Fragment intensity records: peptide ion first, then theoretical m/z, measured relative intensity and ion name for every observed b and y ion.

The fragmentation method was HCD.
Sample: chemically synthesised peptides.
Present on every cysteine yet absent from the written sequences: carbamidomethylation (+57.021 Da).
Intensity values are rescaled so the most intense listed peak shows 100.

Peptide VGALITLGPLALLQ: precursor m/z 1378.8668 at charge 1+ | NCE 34
peak_mz:147.076 | int:6 | assignment:y1
peak_mz:157.097 | int:12 | assignment:b2
peak_mz:228.134 | int:67 | assignment:b3
peak_mz:260.160 | int:9 | assignment:y2
peak_mz:341.218 | int:100 | assignment:b4
peak_mz:373.245 | int:4 | assignment:y3
peak_mz:444.282 | int:4 | assignment:y4
peak_mz:454.302 | int:49 | assignment:b5
peak_mz:555.350 | int:56 | assignment:b6
peak_mz:654.419 | int:20 | assignment:y6
peak_mz:668.434 | int:22 | assignment:b7
peak_mz:711.440 | int:6 | assignment:y7
peak_mz:725.456 | int:23 | assignment:b8
peak_mz:822.508 | int:8 | assignment:b9
peak_mz:935.592 | int:9 | assignment:b10
peak_mz:1006.630 | int:13 | assignment:b11
peak_mz:1119.714 | int:3 | assignment:b12

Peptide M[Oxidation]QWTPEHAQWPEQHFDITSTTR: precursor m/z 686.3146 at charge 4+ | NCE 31
peak_mz:175.119 | int:18 | assignment:y1
peak_mz:276.101 | int:56 | assignment:b2
peak_mz:462.181 | int:11 | assignment:b3
peak_mz:539.270 | int:17 | assignment:y9^2
peak_mz:563.243 | int:15 | assignment:b9^2
peak_mz:565.294 | int:37 | assignment:y5
peak_mz:651.978 | int:31 | assignment:y16^3
peak_mz:678.378 | int:16 | assignment:y6
peak_mz:716.347 | int:96 | assignment:y12^2
peak_mz:727.343 | int:100 | assignment:y18^3
peak_mz:760.337 | int:33 | assignment:b18^3
peak_mz:761.026 | int:49 | assignment:y19^3
peak_mz:793.405 | int:59 | assignment:y7
peak_mz:809.386 | int:50 | assignment:y13^2
peak_mz:823.052 | int:16 | assignment:y20^3
peak_mz:908.934 | int:12 | assignment:y15^2
peak_mz:940.473 | int:66 | assignment:y8
peak_mz:977.464 | int:12 | assignment:y16^2
peak_mz:1077.532 | int:34 | assignment:y9
peak_mz:1090.511 | int:36 | assignment:y18^2
peak_mz:1205.591 | int:11 | assignment:y10
peak_mz:1431.686 | int:15 | assignment:y12

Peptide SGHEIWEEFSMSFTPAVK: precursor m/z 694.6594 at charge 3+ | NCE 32
peak_mz:147.113 | int:25 | assignment:y1
peak_mz:246.181 | int:13 | assignment:y2
peak_mz:282.120 | int:12 | assignment:b3
peak_mz:317.218 | int:3 | assignment:y3
peak_mz:355.666 | int:3 | assignment:b6^2
peak_mz:375.213 | int:2 | assignment:y7^2
peak_mz:411.162 | int:40 | assignment:b4
peak_mz:414.271 | int:98 | assignment:y4
peak_mz:420.188 | int:9 | assignment:b7^2
peak_mz:440.733 | int:3 | assignment:y8^2
peak_mz:484.709 | int:11 | assignment:b8^2
peak_mz:515.319 | int:30 | assignment:y5
peak_mz:524.246 | int:51 | assignment:b5
peak_mz:558.243 | int:6 | assignment:b9^2
peak_mz:601.759 | int:7 | assignment:b10^2
peak_mz:662.387 | int:40 | assignment:y6
peak_mz:710.326 | int:33 | assignment:b6
peak_mz:749.419 | int:100 | assignment:y7
peak_mz:839.368 | int:38 | assignment:b7
peak_mz:880.460 | int:40 | assignment:y8
peak_mz:967.492 | int:47 | assignment:y9
peak_mz:968.411 | int:67 | assignment:b8
peak_mz:1114.560 | int:10 | assignment:y10
peak_mz:1115.479 | int:13 | assignment:b9
peak_mz:1202.511 | int:12 | assignment:b10
peak_mz:1243.603 | int:3 | assignment:y11

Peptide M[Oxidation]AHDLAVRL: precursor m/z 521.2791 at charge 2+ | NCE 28
peak_mz:132.102 | int:5 | assignment:y1
peak_mz:219.080 | int:8 | assignment:b2
peak_mz:288.203 | int:5 | assignment:y2
peak_mz:356.139 | int:10 | assignment:b3
peak_mz:387.271 | int:6 | assignment:y3
peak_mz:412.243 | int:100 | assignment:y7^2
peak_mz:447.761 | int:10 | assignment:y8^2
peak_mz:455.732 | int:5 | assignment:b8^2
peak_mz:458.309 | int:19 | assignment:y4
peak_mz:471.166 | int:9 | assignment:b4
peak_mz:571.393 | int:22 | assignment:y5
peak_mz:584.250 | int:4 | assignment:b5
peak_mz:686.420 | int:45 | assignment:y6
peak_mz:754.355 | int:4 | assignment:b7
peak_mz:823.478 | int:28 | assignment:y7
peak_mz:894.516 | int:5 | assignment:y8

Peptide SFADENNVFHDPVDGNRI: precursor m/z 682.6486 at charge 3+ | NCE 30
peak_mz:235.108 | int:48 | assignment:b2
peak_mz:306.145 | int:8 | assignment:b3
peak_mz:385.711 | int:1 | assignment:y7^2
peak_mz:459.267 | int:25 | assignment:y4
peak_mz:511.754 | int:7 | assignment:y9^2
peak_mz:574.294 | int:14 | assignment:y5
peak_mz:585.289 | int:7 | assignment:y10^2
peak_mz:634.823 | int:5 | assignment:y11^2
peak_mz:664.257 | int:3 | assignment:b6
peak_mz:673.363 | int:2 | assignment:y6
peak_mz:691.844 | int:6 | assignment:y12^2
peak_mz:748.866 | int:16 | assignment:y13^2
peak_mz:770.416 | int:51 | assignment:y7
peak_mz:813.387 | int:18 | assignment:y14^2
peak_mz:870.900 | int:43 | assignment:y15^2
peak_mz:885.442 | int:16 | assignment:y8
peak_mz:906.419 | int:100 | assignment:y16^2
peak_mz:979.953 | int:1 | assignment:y17^2
peak_mz:1022.501 | int:13 | assignment:y9
peak_mz:1169.570 | int:16 | assignment:y10
peak_mz:1268.638 | int:2 | assignment:y11

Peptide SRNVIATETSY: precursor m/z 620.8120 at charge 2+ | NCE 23
peak_mz:182.081 | int:57 | assignment:y1
peak_mz:269.113 | int:84 | assignment:y2
peak_mz:370.161 | int:31 | assignment:y3
peak_mz:371.714 | int:5 | assignment:b7^2
peak_mz:436.235 | int:14 | assignment:b8^2
peak_mz:457.252 | int:14 | assignment:b4
peak_mz:486.759 | int:21 | assignment:b9^2
peak_mz:499.203 | int:11 | assignment:y4
peak_mz:530.275 | int:12 | assignment:b10^2
peak_mz:570.336 | int:69 | assignment:b5
peak_mz:600.251 | int:16 | assignment:y5
peak_mz:641.373 | int:60 | assignment:b6
peak_mz:671.288 | int:17 | assignment:y6
peak_mz:742.421 | int:42 | assignment:b7
peak_mz:784.372 | int:4 | assignment:y7
peak_mz:871.463 | int:87 | assignment:b8
peak_mz:972.511 | int:100 | assignment:b9
peak_mz:1059.543 | int:57 | assignment:b10

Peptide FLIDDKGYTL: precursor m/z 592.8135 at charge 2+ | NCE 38
peak_mz:132.102 | int:37 | assignment:y1
peak_mz:261.160 | int:100 | assignment:b2
peak_mz:581.329 | int:22 | assignment:y5
peak_mz:696.356 | int:29 | assignment:y6
peak_mz:789.414 | int:10 | assignment:b7
peak_mz:811.383 | int:52 | assignment:y7
peak_mz:924.467 | int:41 | assignment:y8
peak_mz:1037.551 | int:7 | assignment:y9

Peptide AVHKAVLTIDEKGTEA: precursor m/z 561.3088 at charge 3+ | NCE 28
peak_mz:171.113 | int:9 | assignment:b2
peak_mz:219.098 | int:3 | assignment:y2
peak_mz:303.690 | int:5 | assignment:b6^2
peak_mz:308.172 | int:14 | assignment:b3
peak_mz:320.145 | int:1 | assignment:y3
peak_mz:360.232 | int:29 | assignment:b7^2
peak_mz:375.169 | int:1 | assignment:y7^2
peak_mz:377.167 | int:1 | assignment:y4
peak_mz:410.756 | int:32 | assignment:b8^2
peak_mz:431.711 | int:11 | assignment:y8^2
peak_mz:436.267 | int:9 | assignment:b4
peak_mz:467.298 | int:12 | assignment:b9^2
peak_mz:482.235 | int:5 | assignment:y9^2
peak_mz:505.262 | int:12 | assignment:y5
peak_mz:507.304 | int:9 | assignment:b5
peak_mz:524.811 | int:10 | assignment:b10^2
peak_mz:538.777 | int:2 | assignment:y10^2
peak_mz:589.332 | int:2 | assignment:b11^2
peak_mz:606.372 | int:23 | assignment:b6
peak_mz:634.304 | int:22 | assignment:y6
peak_mz:653.380 | int:2 | assignment:b12^2
peak_mz:681.891 | int:2 | assignment:b13^2
peak_mz:687.877 | int:5 | assignment:y13^2
peak_mz:719.456 | int:23 | assignment:b7
peak_mz:732.414 | int:9 | assignment:b14^2
peak_mz:749.331 | int:100 | assignment:y7
peak_mz:756.407 | int:27 | assignment:y14^2
peak_mz:796.936 | int:14 | assignment:b15^2
peak_mz:805.941 | int:2 | assignment:y15^2
peak_mz:820.504 | int:26 | assignment:b8
peak_mz:862.415 | int:37 | assignment:y8
peak_mz:933.588 | int:1 | assignment:b9
peak_mz:963.463 | int:23 | assignment:y9
peak_mz:1048.615 | int:1 | assignment:b10
peak_mz:1076.547 | int:2 | assignment:y10
peak_mz:1177.658 | int:1 | assignment:b11
peak_mz:1246.652 | int:1 | assignment:y12

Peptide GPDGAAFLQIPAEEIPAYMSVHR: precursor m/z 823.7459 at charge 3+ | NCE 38
peak_mz:155.081 | int:11 | assignment:b2
peak_mz:175.119 | int:27 | assignment:y1
peak_mz:270.108 | int:9 | assignment:b3
peak_mz:315.163 | int:3 | assignment:y5^2
peak_mz:398.167 | int:3 | assignment:b5
peak_mz:411.246 | int:4 | assignment:y3
peak_mz:469.204 | int:4 | assignment:b6
peak_mz:480.740 | int:9 | assignment:y8^2
peak_mz:498.278 | int:11 | assignment:y4
peak_mz:629.319 | int:12 | assignment:y5
peak_mz:729.357 | int:13 | assignment:b8
peak_mz:792.382 | int:16 | assignment:y6
peak_mz:857.415 | int:4 | assignment:b9
peak_mz:863.419 | int:12 | assignment:y7
peak_mz:960.472 | int:100 | assignment:y8
peak_mz:970.499 | int:12 | assignment:b10
peak_mz:1073.556 | int:6 | assignment:y9
peak_mz:1202.599 | int:5 | assignment:y10
peak_mz:1331.641 | int:6 | assignment:y11
peak_mz:1499.731 | int:8 | assignment:y13

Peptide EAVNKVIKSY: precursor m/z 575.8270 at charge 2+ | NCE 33
peak_mz:182.081 | int:60 | assignment:y1
peak_mz:201.087 | int:81 | assignment:b2
peak_mz:269.113 | int:100 | assignment:y2
peak_mz:300.155 | int:13 | assignment:b3
peak_mz:369.231 | int:5 | assignment:y6^2
peak_mz:397.208 | int:69 | assignment:y3
peak_mz:414.198 | int:7 | assignment:b4
peak_mz:426.253 | int:18 | assignment:y7^2
peak_mz:441.774 | int:2 | assignment:b8^2
peak_mz:475.787 | int:21 | assignment:y8^2
peak_mz:485.290 | int:25 | assignment:b9^2
peak_mz:510.292 | int:33 | assignment:y4
peak_mz:511.306 | int:19 | assignment:y9^2
peak_mz:542.293 | int:15 | assignment:b5
peak_mz:609.361 | int:27 | assignment:y5
peak_mz:641.362 | int:53 | assignment:b6
peak_mz:737.456 | int:35 | assignment:y6
peak_mz:754.446 | int:34 | assignment:b7
peak_mz:851.499 | int:39 | assignment:y7
peak_mz:882.541 | int:5 | assignment:b8
peak_mz:950.567 | int:18 | assignment:y8
peak_mz:969.573 | int:5 | assignment:b9
peak_mz:1021.604 | int:3 | assignment:y9

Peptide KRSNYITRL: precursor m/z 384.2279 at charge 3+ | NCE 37
peak_mz:132.102 | int:2 | assignment:y1
peak_mz:186.621 | int:1 | assignment:b3^2
peak_mz:195.129 | int:1 | assignment:y3^2
peak_mz:243.643 | int:1 | assignment:b4^2
peak_mz:285.203 | int:2 | assignment:b2
peak_mz:288.203 | int:6 | assignment:y2
peak_mz:325.174 | int:1 | assignment:b5^2
peak_mz:372.235 | int:10 | assignment:b3
peak_mz:389.251 | int:100 | assignment:y3
peak_mz:486.278 | int:13 | assignment:b4
peak_mz:502.335 | int:34 | assignment:y4
peak_mz:511.791 | int:2 | assignment:y8^2
peak_mz:649.342 | int:4 | assignment:b5
peak_mz:665.398 | int:5 | assignment:y5
peak_mz:866.473 | int:1 | assignment:y7

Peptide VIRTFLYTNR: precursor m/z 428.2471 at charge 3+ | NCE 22
peak_mz:175.119 | int:3 | assignment:y1
peak_mz:195.608 | int:3 | assignment:y3^2
peak_mz:213.160 | int:3 | assignment:b2
peak_mz:235.658 | int:1 | assignment:b4^2
peak_mz:277.140 | int:24 | assignment:y4^2
peak_mz:289.162 | int:10 | assignment:y2
peak_mz:309.192 | int:10 | assignment:b5^2
peak_mz:333.682 | int:4 | assignment:y5^2
peak_mz:365.734 | int:10 | assignment:b6^2
peak_mz:369.261 | int:2 | assignment:b3
peak_mz:390.210 | int:73 | assignment:y3
peak_mz:407.216 | int:1 | assignment:y6^2
peak_mz:447.266 | int:2 | assignment:b7^2
peak_mz:470.309 | int:3 | assignment:b4
peak_mz:497.790 | int:1 | assignment:b8^2
peak_mz:535.791 | int:35 | assignment:y8^2
peak_mz:553.273 | int:100 | assignment:y4
peak_mz:592.333 | int:33 | assignment:y9^2
peak_mz:617.377 | int:60 | assignment:b5
peak_mz:666.357 | int:11 | assignment:y5
peak_mz:730.461 | int:45 | assignment:b6
peak_mz:813.425 | int:1 | assignment:y6
peak_mz:893.524 | int:3 | assignment:b7
peak_mz:914.473 | int:1 | assignment:y7

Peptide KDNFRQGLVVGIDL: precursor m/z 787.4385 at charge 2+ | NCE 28
peak_mz:132.102 | int:3 | assignment:y1
peak_mz:244.129 | int:6 | assignment:b2
peak_mz:247.129 | int:30 | assignment:y2
peak_mz:360.213 | int:4 | assignment:y3
peak_mz:417.234 | int:6 | assignment:y4
peak_mz:480.257 | int:11 | assignment:b8^2
peak_mz:516.303 | int:22 | assignment:y5
peak_mz:529.791 | int:44 | assignment:b9^2
peak_mz:579.325 | int:56 | assignment:b10^2
peak_mz:607.836 | int:61 | assignment:b11^2
peak_mz:661.342 | int:4 | assignment:b5
peak_mz:664.378 | int:74 | assignment:b12^2
peak_mz:721.891 | int:100 | assignment:b13^2
peak_mz:789.400 | int:4 | assignment:b6
peak_mz:959.506 | int:16 | assignment:b8
peak_mz:1058.574 | int:35 | assignment:b9
peak_mz:1069.636 | int:3 | assignment:y10
peak_mz:1157.643 | int:16 | assignment:b10
peak_mz:1214.664 | int:10 | assignment:b11
peak_mz:1216.705 | int:2 | assignment:y11
peak_mz:1327.748 | int:4 | assignment:b12
peak_mz:1330.748 | int:5 | assignment:y12
peak_mz:1445.775 | int:5 | assignment:y13

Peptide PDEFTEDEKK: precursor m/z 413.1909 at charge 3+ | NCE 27
peak_mz:138.108 | int:10 | assignment:y2^2
peak_mz:147.113 | int:23 | assignment:y1
peak_mz:202.629 | int:19 | assignment:y3^2
peak_mz:213.087 | int:40 | assignment:b2
peak_mz:260.142 | int:25 | assignment:y4^2
peak_mz:275.208 | int:37 | assignment:y2
peak_mz:324.664 | int:8 | assignment:y5^2
peak_mz:342.130 | int:81 | assignment:b3
peak_mz:375.187 | int:15 | assignment:y6^2
peak_mz:404.250 | int:23 | assignment:y3
peak_mz:448.722 | int:18 | assignment:y7^2
peak_mz:489.198 | int:76 | assignment:b4
peak_mz:513.243 | int:14 | assignment:y8^2
peak_mz:519.277 | int:100 | assignment:y4
peak_mz:546.230 | int:5 | assignment:b9^2
peak_mz:570.756 | int:66 | assignment:y9^2
peak_mz:590.246 | int:19 | assignment:b5
peak_mz:648.320 | int:69 | assignment:y5
peak_mz:719.288 | int:6 | assignment:b6
peak_mz:749.368 | int:40 | assignment:y6
peak_mz:834.315 | int:8 | assignment:b7
peak_mz:896.436 | int:24 | assignment:y7